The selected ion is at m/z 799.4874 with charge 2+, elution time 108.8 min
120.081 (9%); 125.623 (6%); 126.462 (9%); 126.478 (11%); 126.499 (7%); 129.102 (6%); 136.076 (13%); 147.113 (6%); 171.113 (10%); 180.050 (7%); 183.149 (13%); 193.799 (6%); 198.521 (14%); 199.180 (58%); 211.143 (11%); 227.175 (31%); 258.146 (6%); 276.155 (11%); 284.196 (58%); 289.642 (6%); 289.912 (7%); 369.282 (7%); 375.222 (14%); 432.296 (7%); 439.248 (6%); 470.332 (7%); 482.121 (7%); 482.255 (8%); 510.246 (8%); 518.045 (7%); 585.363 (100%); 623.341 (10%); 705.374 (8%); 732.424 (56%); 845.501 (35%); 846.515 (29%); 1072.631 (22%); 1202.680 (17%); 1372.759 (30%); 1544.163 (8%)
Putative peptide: ILGLENLLFPIVEK (confidence 90%)
Formula: C77H128N16O20 | Calculated monoisotopic mass: 1596.9491 Da | Error: +7.0 ppm | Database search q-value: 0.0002 | Protein: Cytochrome P450 monooxygenase (SMACR_03616, A0A8S9A5Z3) | Residues: 265-278 | Protein's organism: Sordaria macrospora | Observed mass: 1596.960 Da | Stretches of unproven order: L4-E5, N6-L7, P10-I11
Marked peaks:
120.081 (9%) = imm. F; 125.623 (6%) = ?; 126.462 (9%) = ?; 126.478 (11%) = ?; 126.499 (7%) = ?; 129.102 (6%) = y1-H2O; 136.076 (13%) = ?; 147.113 (6%) = y1; 171.113 (10%) = int(LG); 180.050 (7%) = ?; 183.149 (13%) = int(PI-CO); 193.799 (6%) = ?; 198.521 (14%) = ?; 199.180 (58%) = a2; 211.143 (11%) = int(PI); 227.175 (31%) = b2; 258.146 (6%) = y2-H2O; 276.155 (11%) = y2; 284.196 (58%) = b3; 289.642 (6%) = ?; 289.912 (7%) = ?; 369.282 (7%) = ?; 375.222 (14%) = y3; 432.296 (7%) = ?; 439.248 (6%) = ?; 470.332 (7%) = ?; 482.121 (7%) = ?; 482.255 (8%) = ?; 510.246 (8%) = ?; 518.045 (7%) = ?; 585.363 (100%) = y5; 623.341 (10%) = b6-NH3; 705.374 (8%) = ?; 732.424 (56%) = y6; 845.501 (35%) = y7; 846.515 (29%) = ?; 1072.631 (22%) = y9; 1202.680 (17%) = ?; 1372.759 (30%) = ?; 1544.163 (8%) = ?

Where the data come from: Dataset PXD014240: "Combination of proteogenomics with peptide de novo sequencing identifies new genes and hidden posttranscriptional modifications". Taxon: Sordaria macrospora. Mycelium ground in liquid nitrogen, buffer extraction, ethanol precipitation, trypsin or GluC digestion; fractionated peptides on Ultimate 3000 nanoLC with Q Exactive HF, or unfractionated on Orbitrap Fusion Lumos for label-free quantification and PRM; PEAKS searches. The peptides result from digestion with trypsin.